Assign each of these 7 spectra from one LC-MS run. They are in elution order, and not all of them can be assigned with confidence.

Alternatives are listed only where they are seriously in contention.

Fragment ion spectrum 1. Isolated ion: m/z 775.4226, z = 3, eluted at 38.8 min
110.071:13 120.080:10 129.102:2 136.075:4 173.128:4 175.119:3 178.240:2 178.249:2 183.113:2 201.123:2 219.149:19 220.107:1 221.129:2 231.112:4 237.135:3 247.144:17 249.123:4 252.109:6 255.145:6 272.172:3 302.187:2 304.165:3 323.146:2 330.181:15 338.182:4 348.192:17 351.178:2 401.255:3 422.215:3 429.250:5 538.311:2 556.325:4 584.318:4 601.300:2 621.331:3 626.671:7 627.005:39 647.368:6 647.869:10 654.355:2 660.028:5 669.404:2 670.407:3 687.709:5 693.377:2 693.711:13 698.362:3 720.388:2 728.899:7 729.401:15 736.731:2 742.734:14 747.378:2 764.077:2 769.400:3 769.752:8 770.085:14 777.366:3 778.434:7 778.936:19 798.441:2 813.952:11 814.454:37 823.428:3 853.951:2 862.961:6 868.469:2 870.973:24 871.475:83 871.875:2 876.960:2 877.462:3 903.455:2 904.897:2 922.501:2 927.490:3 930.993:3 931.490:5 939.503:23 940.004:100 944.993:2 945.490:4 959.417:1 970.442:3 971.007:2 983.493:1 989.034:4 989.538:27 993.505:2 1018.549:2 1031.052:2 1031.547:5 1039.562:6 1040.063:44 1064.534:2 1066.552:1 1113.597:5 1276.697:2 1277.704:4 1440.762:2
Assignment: VFTVHNAVYPLREEVANLPR
Assignment confidence: 99%
Bonds covered: 14 of 19
Order not shown by the fragments: V1-F2, P10-L11, V15-L18
Peak identities: 110.071 -> H immonium | 120.080 -> F immonium | 136.075 -> Y immonium | 175.119 -> y1 | 219.149 -> a2 | 247.144 -> b2 | 255.145 -> y2-NH3 | 272.172 -> y2 | 323.146 -> internal-HNA | 330.181 -> b3-H2O | 338.182 -> internal-TVH | 348.192 -> b3 | 351.178 -> internal-VHN | 422.215 -> internal-VHNA | 429.250 -> b4-H2O | 556.325 -> a5 | 584.318 -> b5 | 621.331 -> b11 2+ | 647.368 -> y11 2+ | 669.404 -> y6 | 693.377 -> y18 3+ | 698.362 -> b6 | 720.388 -> y12-NH3 2+ | 728.899 -> y12 2+ | 769.400 -> b7 | 769.752 -> prec-NH3 3+ | 770.085 -> prec-NH3 3+ isotope | 778.434 -> y13 2+ | 798.441 -> y7 | 813.952 -> y14 2+ | 868.469 -> b8 | 870.973 -> y15 2+ | 927.490 -> y8 | 930.993 -> y16-NH3 2+ | 931.490 -> y16-NH3 2+ isotope | 939.503 -> y16 2+ | 989.034 -> y17 2+ | 1031.052 -> y18-NH3 2+ | 1031.547 -> y18-NH3 2+ isotope | 1039.562 -> y18 2+ | 1276.697 -> y11-NH3

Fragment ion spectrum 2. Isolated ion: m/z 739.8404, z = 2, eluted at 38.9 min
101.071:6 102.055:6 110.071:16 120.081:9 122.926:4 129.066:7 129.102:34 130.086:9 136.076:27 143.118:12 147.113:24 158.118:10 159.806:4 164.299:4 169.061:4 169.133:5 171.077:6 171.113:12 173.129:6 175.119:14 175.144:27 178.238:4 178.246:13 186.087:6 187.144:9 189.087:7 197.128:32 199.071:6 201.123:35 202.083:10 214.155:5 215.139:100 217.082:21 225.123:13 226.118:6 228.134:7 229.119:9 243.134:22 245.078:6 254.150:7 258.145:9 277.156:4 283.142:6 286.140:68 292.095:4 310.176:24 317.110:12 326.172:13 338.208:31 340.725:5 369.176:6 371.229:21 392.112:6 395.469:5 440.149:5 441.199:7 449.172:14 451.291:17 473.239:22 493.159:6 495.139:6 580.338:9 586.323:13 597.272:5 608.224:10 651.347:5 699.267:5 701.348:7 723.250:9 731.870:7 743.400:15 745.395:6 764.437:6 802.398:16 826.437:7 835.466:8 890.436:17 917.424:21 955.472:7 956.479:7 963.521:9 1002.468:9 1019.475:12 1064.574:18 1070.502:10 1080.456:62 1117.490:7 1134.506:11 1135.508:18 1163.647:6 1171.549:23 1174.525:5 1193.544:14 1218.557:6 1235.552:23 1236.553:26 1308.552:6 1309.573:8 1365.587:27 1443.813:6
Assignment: LGDIM[Dioxidation]DTDLYYK
Assignment confidence: 90%
Bonds covered: 11 of 11
Order not shown by the fragments: none
Peak identities: 129.102 -> y1-H2O | 130.086 -> y1-NH3 | 136.076 -> Y immonium | 143.118 -> a2 | 147.113 -> y1 | 171.113 -> b2 | 258.145 -> a3 | 286.140 -> b3 | 310.176 -> y2 | 449.172 -> internal-GDIM[Dioxidation] | 473.239 -> y3 | 495.139 -> internal-M[Dioxidation]DTD | 586.323 -> y4 | 597.272 -> y9 2+ | 701.348 -> y5 | 802.398 -> y6 | 917.424 -> y7 | 1080.456 -> y8 | 1193.544 -> y9 | 1365.587 -> y11

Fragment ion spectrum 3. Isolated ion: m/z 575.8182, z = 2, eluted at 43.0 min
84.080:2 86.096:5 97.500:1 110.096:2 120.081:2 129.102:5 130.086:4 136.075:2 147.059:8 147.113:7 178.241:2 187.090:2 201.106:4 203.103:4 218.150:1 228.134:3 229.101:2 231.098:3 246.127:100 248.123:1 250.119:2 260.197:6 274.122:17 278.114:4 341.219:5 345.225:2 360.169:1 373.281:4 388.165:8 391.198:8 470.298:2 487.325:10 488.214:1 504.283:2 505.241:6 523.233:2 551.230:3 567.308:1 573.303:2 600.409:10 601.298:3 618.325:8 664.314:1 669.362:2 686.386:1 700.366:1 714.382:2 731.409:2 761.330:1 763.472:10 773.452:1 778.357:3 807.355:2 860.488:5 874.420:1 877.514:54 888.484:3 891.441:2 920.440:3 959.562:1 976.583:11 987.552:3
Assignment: [Carbamyl]-MVNYLNLLK
Assignment confidence: 75%
Peak identities: 84.080 -> K-NH3 immonium | 86.096 -> L/I immonium | 129.102 -> y1-H2O | 130.086 -> y1-NH3 | 136.075 -> Y immonium | 147.059 -> a1 | 147.113 -> y1 | 228.134 -> internal-LN | 246.127 -> a2 | 250.119 -> internal-NY-CO | 260.197 -> y2 | 274.122 -> b2 | 278.114 -> internal-NY | 341.219 -> internal-LNL | 360.169 -> a3 | 373.281 -> y3 | 388.165 -> b3 | 391.198 -> internal-NYL | 470.298 -> y4-NH3 | 487.325 -> y4 | 504.283 -> internal-YLNL | 505.241 -> internal-NYLN | 523.233 -> a4 | 551.230 -> b4 | 567.308 -> prec-NH3 2+ | 600.409 -> y5 | 664.314 -> b5 | 761.330 -> b6-NH3 | 763.472 -> y6 | 778.357 -> b6 | 860.488 -> y7-NH3 | 874.420 -> b7-NH3 | 877.514 -> y7 | 891.441 -> b7 | 959.562 -> y8-NH3 | 976.583 -> y8

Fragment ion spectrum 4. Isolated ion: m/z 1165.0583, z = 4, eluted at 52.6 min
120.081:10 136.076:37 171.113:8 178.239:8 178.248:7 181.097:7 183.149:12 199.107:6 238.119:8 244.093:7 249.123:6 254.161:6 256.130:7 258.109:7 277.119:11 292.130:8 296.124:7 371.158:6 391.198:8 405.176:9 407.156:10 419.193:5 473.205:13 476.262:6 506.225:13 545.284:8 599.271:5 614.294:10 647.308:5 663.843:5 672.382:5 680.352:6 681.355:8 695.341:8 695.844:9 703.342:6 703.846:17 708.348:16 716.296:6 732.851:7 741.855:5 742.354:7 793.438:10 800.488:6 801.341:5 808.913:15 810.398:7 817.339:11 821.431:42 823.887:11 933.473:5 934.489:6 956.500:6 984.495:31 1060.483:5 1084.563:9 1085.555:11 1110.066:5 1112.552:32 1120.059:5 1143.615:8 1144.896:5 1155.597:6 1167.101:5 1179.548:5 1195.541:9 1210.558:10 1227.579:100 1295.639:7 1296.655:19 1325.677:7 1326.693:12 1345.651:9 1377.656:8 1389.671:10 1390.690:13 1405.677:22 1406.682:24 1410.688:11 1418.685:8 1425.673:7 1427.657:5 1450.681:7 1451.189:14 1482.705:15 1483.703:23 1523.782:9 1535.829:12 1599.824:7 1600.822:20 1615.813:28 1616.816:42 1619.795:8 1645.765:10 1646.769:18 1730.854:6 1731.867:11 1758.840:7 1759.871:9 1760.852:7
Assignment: RPYQYLYQDPTGYIFM[Oxidation]NQETFEQIPIPLHQITGADYM[Dioxidation]K
Assignment confidence: 40%
Peak identities: 120.081 -> F immonium | 136.076 -> Y immonium | 238.119 -> internal-PTG-H2O | 244.093 -> internal-GAD | 254.161 -> b2 | 256.130 -> internal-PTG | 292.130 -> y2-H2O | 371.158 -> internal-DPTG | 405.176 -> internal-FEQ | 407.156 -> internal-YQD | 419.193 -> internal-PTGY | 473.205 -> y3 | 476.262 -> internal-PLHQ | 506.225 -> internal-QETF | 545.284 -> b4 | 614.294 -> b9 2+ | 680.352 -> a5 | 703.342 -> y12 2+ | 708.348 -> b5 | 716.296 -> y6 | 732.851 -> b12-H2O 2+ | 741.855 -> b12 2+ | 742.354 -> b12 2+ isotope | 793.438 -> a6 | 817.339 -> y7 | 821.431 -> b6 | 956.500 -> a7 | 984.495 -> b7 | 1084.563 -> a8 | 1112.552 -> b8 | 1195.541 -> y10 | 1210.558 -> b9-NH3 | 1227.579 -> b9 | 1405.677 -> y12 | 1406.682 -> y12 isotope | 1425.673 -> b11 | 1482.705 -> b12 | 1483.703 -> b12 isotope | 1615.813 -> y14 | 1616.816 -> y14 isotope | 1645.765 -> b13 | 1646.769 -> b13 isotope | 1730.854 -> a14 | 1731.867 -> a14 isotope | 1758.840 -> b14

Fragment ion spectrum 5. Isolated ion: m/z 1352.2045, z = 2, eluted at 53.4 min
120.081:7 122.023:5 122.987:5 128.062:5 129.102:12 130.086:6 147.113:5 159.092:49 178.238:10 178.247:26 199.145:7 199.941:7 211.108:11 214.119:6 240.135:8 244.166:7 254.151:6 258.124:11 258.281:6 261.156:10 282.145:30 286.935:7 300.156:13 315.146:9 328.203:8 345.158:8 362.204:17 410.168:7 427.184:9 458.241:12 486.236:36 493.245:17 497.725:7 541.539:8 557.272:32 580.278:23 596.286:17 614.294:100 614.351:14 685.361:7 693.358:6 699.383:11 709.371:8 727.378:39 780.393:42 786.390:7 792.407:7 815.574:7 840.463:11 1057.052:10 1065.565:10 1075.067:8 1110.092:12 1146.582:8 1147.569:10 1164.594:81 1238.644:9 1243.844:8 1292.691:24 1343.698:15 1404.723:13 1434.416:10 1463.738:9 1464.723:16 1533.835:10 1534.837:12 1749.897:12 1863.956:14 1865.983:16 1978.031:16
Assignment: [Acetyl]-VSAWAGIINSELQKPTSVSLSMTNK
Assignment confidence: 90%
Bonds covered: 17 of 24
Order not shown by the fragments: V1-A3, S10-E11, L12-Q13, P15-V18
Peak identities: 129.102 -> y1-H2O | 130.086 -> y1-NH3 | 147.113 -> y1 | 159.092 -> W immonium | 211.108 -> b2-H2O | 258.124 -> internal-AW | 261.156 -> y2 | 282.145 -> b3-H2O | 300.156 -> b3 | 315.146 -> internal-WAG | 345.158 -> internal-SAW | 362.204 -> y3 | 458.241 -> a4 | 486.236 -> b4 | 493.245 -> y4 | 557.272 -> b5 | 580.278 -> y5 | 596.286 -> b6-H2O | 614.294 -> b6 | 693.358 -> y6 | 699.383 -> a7 | 709.371 -> b7-H2O | 727.378 -> b7 | 780.393 -> y7 | 840.463 -> b8 | 1065.565 -> y20-NH3 2+ | 1146.582 -> y11-H2O | 1147.569 -> y11-NH3 | 1164.594 -> y11 | 1292.691 -> y12 | 1343.698 -> prec-NH3 2+ | 1533.835 -> y14 | 1534.837 -> y14 isotope | 1749.897 -> y16 | 1863.956 -> y17

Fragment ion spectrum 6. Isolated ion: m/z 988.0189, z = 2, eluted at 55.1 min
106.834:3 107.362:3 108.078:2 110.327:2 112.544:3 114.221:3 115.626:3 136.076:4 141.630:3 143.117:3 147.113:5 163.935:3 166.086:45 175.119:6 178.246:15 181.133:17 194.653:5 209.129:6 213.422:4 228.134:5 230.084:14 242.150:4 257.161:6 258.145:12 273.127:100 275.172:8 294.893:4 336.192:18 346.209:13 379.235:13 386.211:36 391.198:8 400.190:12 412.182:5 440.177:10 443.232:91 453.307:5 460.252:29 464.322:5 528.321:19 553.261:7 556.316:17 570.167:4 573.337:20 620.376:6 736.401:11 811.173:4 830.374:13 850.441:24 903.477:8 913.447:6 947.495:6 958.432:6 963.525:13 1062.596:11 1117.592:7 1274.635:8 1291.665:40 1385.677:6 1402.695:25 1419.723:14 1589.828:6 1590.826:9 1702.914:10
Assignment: [Acetyl]-VMLGIQGGDVLNYINAQK
Assignment confidence: 90%
Bonds covered: 14 of 17
Order not shown by the fragments: V1-M2, G7-D9
Peak identities: 136.076 -> Y immonium | 147.113 -> y1 | 228.134 -> internal-LN | 242.150 -> internal-IQ | 257.161 -> y2-H2O | 258.145 -> y2-NH3 | 273.127 -> b2 | 275.172 -> y2 | 346.209 -> y3 | 386.211 -> b3 | 391.198 -> internal-LNY | 443.232 -> b4 | 460.252 -> y4 | 528.321 -> a5 | 556.316 -> b5 | 573.337 -> y5 | 736.401 -> y6 | 850.441 -> y7 | 913.447 -> b9 | 963.525 -> y8 | 1062.596 -> y9 | 1274.635 -> y12-NH3 | 1291.665 -> y12 | 1385.677 -> b13-NH3 | 1402.695 -> b13 | 1419.723 -> y13 | 1589.828 -> y15 | 1590.826 -> y15 isotope | 1702.914 -> y16

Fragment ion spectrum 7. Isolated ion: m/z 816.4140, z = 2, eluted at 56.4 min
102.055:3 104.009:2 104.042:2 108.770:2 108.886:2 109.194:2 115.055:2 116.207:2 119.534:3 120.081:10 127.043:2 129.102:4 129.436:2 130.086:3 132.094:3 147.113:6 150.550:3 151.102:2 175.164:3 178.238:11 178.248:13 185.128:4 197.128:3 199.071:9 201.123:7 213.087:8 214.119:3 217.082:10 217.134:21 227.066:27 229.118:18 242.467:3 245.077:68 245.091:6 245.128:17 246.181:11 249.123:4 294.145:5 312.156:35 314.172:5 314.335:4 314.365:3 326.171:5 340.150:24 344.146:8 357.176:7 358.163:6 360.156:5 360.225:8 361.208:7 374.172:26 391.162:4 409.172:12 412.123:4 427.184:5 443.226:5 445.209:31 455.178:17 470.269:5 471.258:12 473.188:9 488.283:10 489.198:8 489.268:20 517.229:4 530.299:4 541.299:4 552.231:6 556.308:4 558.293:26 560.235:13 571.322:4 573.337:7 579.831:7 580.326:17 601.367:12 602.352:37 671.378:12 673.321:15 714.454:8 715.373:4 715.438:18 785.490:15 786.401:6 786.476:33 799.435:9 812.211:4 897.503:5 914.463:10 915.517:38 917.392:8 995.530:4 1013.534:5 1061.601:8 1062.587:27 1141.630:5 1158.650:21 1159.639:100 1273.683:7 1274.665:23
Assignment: EDIDPFEAIIQN[Deamidated]VK
Assignment confidence: 50%
Not ruled out: EDIDPFEAIIQ[Deamidated]NVK (45%)
The fragments leave the site open.
Peak identities for the leading candidate: 102.055 -> a1 | 120.081 -> F immonium | 129.102 -> y1-H2O | 130.086 -> y1-NH3 | 147.113 -> y1 | 185.128 -> internal-AI | 201.123 -> internal-DI-CO | 213.087 -> internal-DP | 217.082 -> a2 | 217.134 -> internal-PF-CO | 227.066 -> b2-H2O | 229.118 -> internal-DI | 245.077 -> b2 | 245.128 -> internal-PF | 246.181 -> y2 | 314.172 -> internal-EAI | 326.171 -> internal-IDP | 340.150 -> b3-H2O | 344.146 -> internal-DID | 357.176 -> internal-IQN[Deamidated] | 358.163 -> b3 | 360.156 -> internal-DPF | 361.208 -> y3 | 374.172 -> internal-PFE | 445.209 -> internal-PFEA | 455.178 -> b4-H2O | 471.258 -> y4-H2O | 473.188 -> b4 | 489.198 -> internal-DPFE | 489.268 -> y4 | 552.231 -> b5-H2O | 558.293 -> internal-PFEAI | 571.322 -> y10-H2O 2+ | 580.326 -> y10 2+ | 602.352 -> y5 | 671.378 -> internal-PFEAII | 715.438 -> y6 | 786.476 -> y7 | 897.503 -> y8-H2O | 915.517 -> y8 | 917.392 -> b8 | 1062.587 -> y9 | 1141.630 -> y10-H2O | 1159.639 -> y10 | 1274.665 -> y11

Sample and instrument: Sample: Prevotella intermedia ATCC 25611 = DSM 20706. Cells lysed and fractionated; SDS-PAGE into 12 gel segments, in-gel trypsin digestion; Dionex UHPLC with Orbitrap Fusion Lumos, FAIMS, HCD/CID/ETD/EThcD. The sample: strain: ATCC 25611. Cleaved with trypsin. Fragmentation was carried out by HCD, with Orbitrap Fusion Lumos as the instrument.